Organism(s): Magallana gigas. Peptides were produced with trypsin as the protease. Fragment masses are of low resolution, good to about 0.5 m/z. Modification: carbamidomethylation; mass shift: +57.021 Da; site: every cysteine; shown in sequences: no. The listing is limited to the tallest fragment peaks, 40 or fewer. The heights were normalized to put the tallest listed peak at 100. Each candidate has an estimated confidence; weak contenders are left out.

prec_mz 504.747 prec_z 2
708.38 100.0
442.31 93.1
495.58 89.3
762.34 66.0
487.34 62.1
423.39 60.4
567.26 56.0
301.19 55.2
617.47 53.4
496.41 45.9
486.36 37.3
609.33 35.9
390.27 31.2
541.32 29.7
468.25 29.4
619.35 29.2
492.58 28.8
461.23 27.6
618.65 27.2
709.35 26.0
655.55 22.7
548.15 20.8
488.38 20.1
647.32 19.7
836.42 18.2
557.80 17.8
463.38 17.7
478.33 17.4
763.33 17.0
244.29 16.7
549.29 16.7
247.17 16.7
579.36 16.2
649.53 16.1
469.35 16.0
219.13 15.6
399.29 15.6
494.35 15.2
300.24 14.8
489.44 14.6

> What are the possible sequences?
VFDWAGASR (prob. 99%)

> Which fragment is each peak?
- 390.27: y4
- 461.23: y5 +A
- 647.32: y6 +W
- 762.34: y7 +D
- 247.17: b2 +VF
- 548.15: b4 +DW
- 619.35: b5 +A
- 219.13: a2
- 495.58: precursor-H2O++
- 763.33: y7 isotope

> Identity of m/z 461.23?
Ion y5 is the peak at m/z 461.23: the last 5 residues (AGASR), charge 1+.